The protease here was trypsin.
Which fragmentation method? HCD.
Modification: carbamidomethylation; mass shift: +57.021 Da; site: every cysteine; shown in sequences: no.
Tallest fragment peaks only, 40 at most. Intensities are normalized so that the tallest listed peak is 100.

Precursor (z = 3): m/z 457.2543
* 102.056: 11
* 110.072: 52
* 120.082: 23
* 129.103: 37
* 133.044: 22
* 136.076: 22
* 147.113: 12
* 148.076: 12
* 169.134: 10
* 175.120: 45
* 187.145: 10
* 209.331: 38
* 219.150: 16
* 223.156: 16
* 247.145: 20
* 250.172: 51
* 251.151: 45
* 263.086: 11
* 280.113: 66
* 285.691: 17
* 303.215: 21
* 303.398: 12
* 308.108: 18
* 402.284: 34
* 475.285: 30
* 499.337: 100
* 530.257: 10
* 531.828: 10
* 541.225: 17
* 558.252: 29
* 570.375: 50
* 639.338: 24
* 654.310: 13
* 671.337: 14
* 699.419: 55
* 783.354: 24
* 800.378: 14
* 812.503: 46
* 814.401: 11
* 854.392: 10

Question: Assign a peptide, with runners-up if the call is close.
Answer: CFLHLEAPVKR
Confidence: 0.99
Also possible: none

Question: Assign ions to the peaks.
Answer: 499.337 (y4) | 280.113 (a2) | 699.419 (y6) | 110.072 (H immonium) | 250.172 (y4^2+) | 570.375 (y5) | 812.503 (y7) | 175.120 (y1) | 251.151 (int LH) | 402.284 (y3) | 475.285 (y8^2+) | 558.252 (b4) | 120.082 (F immonium) | 133.044 (a1) | 303.215 (y2) | 308.108 (b2) | 285.691 (y5^2+) | 223.156 (int LH-CO) | 800.378 (b6) | 671.337 (b5) | 102.056 (E immonium) | 530.257 (a4) | 531.828 (y9^2+)

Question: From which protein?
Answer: 2-oxoisovalerate dehydrogenase subunit beta, mitochondrial (CG17691-RE, H0RNB9), residues 348 to 358 (not unique: other genes encoding it, 1).

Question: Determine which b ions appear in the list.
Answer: b2, b4, b5 and b6.

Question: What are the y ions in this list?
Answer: y1, y2, y3, y4, y5, y6, y7, y8 and y9.